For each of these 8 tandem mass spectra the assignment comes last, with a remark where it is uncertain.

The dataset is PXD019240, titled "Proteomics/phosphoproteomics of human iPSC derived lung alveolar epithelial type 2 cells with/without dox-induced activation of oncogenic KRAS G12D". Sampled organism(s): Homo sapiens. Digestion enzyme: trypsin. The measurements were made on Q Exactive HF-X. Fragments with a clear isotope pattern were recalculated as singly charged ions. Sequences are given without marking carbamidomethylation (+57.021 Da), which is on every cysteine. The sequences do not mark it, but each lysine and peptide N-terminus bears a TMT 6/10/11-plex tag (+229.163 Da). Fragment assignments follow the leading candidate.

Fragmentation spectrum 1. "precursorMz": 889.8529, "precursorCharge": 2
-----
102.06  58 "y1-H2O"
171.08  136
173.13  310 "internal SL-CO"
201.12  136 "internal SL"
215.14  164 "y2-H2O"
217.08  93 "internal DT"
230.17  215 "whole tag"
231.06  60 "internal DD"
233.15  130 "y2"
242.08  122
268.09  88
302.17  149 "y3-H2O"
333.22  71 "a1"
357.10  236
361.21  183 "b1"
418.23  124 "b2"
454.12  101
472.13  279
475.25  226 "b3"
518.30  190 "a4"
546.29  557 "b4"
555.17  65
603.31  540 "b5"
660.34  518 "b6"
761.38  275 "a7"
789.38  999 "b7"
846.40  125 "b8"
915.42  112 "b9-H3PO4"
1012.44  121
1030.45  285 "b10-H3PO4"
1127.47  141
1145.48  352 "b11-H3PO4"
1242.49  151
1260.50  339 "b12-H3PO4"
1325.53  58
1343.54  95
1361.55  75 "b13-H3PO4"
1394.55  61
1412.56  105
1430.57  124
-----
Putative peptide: MGGAGGEGS(+79.97)DDDTSLT, probability 0.99
Modified residues: phosphorylation on S9 | Chemical formula: C63[13C]4H109N17[15N]O34PS | Source protein: START domain-containing protein 10 (STARD10, Q9Y365) | Taxon: Homo sapiens | Order not fixed by the main ion series: S9-S14, L15-T16

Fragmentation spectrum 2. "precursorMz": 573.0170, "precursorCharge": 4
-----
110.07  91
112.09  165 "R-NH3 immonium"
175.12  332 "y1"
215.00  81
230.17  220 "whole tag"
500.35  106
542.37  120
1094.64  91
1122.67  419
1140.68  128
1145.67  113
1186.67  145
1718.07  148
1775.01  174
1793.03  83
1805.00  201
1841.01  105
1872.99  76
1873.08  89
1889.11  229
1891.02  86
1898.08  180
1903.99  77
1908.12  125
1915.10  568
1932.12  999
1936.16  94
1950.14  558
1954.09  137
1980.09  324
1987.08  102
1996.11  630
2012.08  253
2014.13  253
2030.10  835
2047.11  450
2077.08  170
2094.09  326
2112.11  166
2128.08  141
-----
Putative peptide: RFFESLEEIDS(+79.97)FMSSR, probability 0.25; else RFFESLEEIDSFMSS(+79.97)R, probability 0.15; else RFFES(+79.97)LEEIDSFMSSR, probability 0.10; else RFFESLEEIDSFMS(+79.97)SR, probability 0.05; else something unlisted, probability 0.45
The doubt is over which residue is modified.

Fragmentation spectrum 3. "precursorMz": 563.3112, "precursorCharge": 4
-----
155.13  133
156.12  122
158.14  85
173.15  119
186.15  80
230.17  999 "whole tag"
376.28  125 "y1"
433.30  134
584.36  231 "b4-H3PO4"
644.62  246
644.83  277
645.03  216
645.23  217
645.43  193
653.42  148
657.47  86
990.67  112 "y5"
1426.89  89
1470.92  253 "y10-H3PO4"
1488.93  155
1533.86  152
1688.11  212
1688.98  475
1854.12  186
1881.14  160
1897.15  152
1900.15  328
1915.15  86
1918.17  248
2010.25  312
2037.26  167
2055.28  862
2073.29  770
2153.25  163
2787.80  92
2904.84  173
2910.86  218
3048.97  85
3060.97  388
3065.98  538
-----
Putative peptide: VSVS(+79.97)PGRTS(+79.97)GKVTK, probability 0.35; else VSVS(+79.97)PGRT(+79.97)SGKVTK, probability 0.15; else something unlisted, probability 0.50
The doubt is over which residue is modified.

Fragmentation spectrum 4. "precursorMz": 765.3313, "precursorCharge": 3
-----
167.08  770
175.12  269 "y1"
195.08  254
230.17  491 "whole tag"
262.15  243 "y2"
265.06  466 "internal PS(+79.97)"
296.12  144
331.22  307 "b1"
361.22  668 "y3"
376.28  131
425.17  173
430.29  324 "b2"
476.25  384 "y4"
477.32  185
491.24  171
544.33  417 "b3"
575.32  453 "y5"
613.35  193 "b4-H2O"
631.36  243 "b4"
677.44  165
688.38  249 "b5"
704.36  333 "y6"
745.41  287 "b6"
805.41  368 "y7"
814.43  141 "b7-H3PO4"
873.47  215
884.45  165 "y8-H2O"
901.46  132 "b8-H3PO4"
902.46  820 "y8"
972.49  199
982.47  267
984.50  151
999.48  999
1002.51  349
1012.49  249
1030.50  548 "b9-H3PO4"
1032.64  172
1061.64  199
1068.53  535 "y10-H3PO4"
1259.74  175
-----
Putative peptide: TVNSGGS(+79.97)SEPS(+79.97)PTEVDVSR, probability 0.65; else TVNSGGSS(+79.97)EPS(+79.97)PTEVDVSR, probability 0.35
The doubt is over which residue is modified.
Source protein: F-box only protein 38 (FBXO38, Q6PIJ6) | Taxon: Homo sapiens

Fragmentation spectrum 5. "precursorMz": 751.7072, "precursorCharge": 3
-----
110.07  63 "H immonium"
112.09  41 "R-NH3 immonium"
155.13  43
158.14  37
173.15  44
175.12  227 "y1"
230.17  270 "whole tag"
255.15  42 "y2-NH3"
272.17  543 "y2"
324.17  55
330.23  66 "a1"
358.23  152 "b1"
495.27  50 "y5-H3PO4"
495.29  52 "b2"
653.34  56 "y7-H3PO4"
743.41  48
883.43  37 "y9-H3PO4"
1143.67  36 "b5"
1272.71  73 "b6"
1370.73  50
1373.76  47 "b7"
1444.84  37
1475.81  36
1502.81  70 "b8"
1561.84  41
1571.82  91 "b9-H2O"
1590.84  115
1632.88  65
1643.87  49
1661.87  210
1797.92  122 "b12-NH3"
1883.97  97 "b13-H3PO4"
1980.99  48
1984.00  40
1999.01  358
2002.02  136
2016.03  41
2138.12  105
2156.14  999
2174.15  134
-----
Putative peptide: QHYQKETESAPGS(+79.97)PR, probability 0.95
Modified residues: phosphorylation on S13 | Chemical formula: C88[13C]8H152N25[15N]2O33P | Source protein: La-related protein 1 (LARP1, Q6PKG0) | Taxon: Homo sapiens | Order not fixed by the main ion series: Y3-K5, S9-S13

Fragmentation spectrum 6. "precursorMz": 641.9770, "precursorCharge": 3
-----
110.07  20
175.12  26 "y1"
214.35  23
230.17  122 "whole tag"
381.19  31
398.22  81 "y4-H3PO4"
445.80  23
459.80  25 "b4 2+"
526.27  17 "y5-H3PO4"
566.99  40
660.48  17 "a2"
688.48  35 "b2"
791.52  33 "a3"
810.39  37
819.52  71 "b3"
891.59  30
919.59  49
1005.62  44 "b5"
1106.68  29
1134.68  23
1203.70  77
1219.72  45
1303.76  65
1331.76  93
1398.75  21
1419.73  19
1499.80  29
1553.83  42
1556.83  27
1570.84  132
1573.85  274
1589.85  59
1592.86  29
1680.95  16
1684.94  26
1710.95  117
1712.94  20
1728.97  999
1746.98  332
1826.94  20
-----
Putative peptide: TKMVSQS(+79.97)QPGS(+79.97)R, probability 0.85; else something unlisted, probability 0.15
Modified residues: phosphorylation on S7 and phosphorylation on S11 | Chemical formula: C68[13C]8H134N20[15N]2O29P2S | Source protein: CLIP-associating protein 2 (CLASP2, O75122) | Taxon: Homo sapiens | Order not fixed by the main ion series: T1-K2, Q6-S11

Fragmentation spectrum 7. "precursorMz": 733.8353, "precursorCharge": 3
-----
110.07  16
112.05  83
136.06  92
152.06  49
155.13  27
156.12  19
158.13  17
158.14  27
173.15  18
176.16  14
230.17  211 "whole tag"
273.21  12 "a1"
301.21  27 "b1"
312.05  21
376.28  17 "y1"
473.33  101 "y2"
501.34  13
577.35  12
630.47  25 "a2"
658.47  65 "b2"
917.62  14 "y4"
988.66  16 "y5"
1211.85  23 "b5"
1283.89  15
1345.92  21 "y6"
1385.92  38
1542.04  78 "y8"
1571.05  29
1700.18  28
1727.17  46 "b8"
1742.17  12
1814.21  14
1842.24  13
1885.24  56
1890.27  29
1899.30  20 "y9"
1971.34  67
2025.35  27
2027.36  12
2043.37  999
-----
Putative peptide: AKPVKASKPK, probability 0.99
Modified residues: only the fixed ones | Chemical formula: C88[13C]20H188N19[15N]5O22 | Source protein: Histone H1.0 (H1-0, P07305) | Taxon: Homo sapiens | Order not fixed by the main ion series: P3-V4, S7-K8

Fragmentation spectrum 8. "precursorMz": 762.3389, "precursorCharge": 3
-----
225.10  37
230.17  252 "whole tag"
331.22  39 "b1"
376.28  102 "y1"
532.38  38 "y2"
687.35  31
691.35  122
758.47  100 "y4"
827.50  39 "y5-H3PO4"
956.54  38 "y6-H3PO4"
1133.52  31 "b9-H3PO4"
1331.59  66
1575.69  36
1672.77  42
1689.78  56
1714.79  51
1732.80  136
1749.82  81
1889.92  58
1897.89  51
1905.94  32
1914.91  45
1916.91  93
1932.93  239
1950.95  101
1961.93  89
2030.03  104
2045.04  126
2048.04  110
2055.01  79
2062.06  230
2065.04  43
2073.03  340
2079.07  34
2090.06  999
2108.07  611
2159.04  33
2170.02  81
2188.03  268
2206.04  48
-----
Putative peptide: TS(+79.97)CSGSGERES(+79.97)PERK, probability 0.50; else TSCS(+79.97)GSGERES(+79.97)PERK, probability 0.20; else TSCSGS(+79.97)GERES(+79.97)PERK, probability 0.10; else something unlisted, probability 0.20
The doubt is over which residue is modified.
Source protein: tRNA endonuclease ANKZF1 (ANKZF1, Q9H8Y5) | Taxon: Homo sapiens